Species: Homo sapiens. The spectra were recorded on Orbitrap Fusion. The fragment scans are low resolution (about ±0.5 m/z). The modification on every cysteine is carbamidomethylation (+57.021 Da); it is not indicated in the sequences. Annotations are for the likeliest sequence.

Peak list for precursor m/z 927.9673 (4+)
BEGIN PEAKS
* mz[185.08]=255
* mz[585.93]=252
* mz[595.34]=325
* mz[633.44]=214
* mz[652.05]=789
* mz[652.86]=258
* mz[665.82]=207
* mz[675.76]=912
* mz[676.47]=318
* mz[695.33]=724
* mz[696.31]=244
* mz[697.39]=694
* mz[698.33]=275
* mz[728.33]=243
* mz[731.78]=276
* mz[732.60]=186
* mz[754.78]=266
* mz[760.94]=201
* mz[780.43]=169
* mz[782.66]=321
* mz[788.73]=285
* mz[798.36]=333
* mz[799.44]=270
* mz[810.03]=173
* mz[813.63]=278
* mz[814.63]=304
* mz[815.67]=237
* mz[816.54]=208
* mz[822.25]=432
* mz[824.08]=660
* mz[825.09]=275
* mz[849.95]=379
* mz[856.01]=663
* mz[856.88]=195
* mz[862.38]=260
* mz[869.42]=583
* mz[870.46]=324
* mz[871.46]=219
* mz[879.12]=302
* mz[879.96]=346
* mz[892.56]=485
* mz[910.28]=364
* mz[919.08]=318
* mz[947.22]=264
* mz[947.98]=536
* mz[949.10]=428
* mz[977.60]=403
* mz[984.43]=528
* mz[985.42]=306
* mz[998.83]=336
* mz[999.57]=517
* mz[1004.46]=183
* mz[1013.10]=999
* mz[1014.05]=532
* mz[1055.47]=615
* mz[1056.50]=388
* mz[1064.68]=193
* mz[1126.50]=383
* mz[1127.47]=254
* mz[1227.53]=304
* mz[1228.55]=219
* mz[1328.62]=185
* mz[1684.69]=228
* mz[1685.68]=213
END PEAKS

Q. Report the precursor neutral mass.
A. Take the m/z, subtract 1.00728, multiply what remains by 4, and you get 3707.840 Da.

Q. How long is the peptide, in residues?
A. The peptide is 38 residues long.

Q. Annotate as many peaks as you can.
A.
b20(2+): 1013.10
b20(3+): 675.76
b19(3+): 652.05
b6: 695.33
y7: 697.39
b16(2+): 824.08
y11: 1055.47
y9: 869.42
y10: 984.43
b17(2+): 892.56
b19(2+): 977.60
y11+i: 1056.50
y12: 1126.50
y8: 798.36
y9+i: 870.46
y10+i: 985.42
y13: 1227.53
b22(3+): 731.78
y7+i: 698.33
y1: 185.08
y12+i: 1127.47
b6+i: 696.31
y18: 1684.69
y13+i: 1228.55
y18+i: 1685.68
b23(3+): 760.94
y14: 1328.62
b20-NH3(2+) or b20-H2O(2+): 1004.46
b15(2+) or y8-H2O: 780.43

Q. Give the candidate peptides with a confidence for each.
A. R(+10.01)NVLSDSR(+10.01)PAMAPGSSHLGAPASTTTAADATPSGSLAR(+10.01)
Confidence in the match: near certain, 99%
Runners-up: none in contention

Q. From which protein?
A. Coronin-1B (CORO1B, Q9BR76), residues 409 to 446.

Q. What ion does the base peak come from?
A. The signal at m/z 1013.10 is annotated b20(2+): the first 20 residues (RNVLSDSRPAMAPGSSHLGA), charge 2+.

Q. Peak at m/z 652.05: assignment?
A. The ion observed at m/z 652.05 is b19(3+). It represents the first 19 residues (RNVLSDSRPAMAPGSSHLG), charge 3+.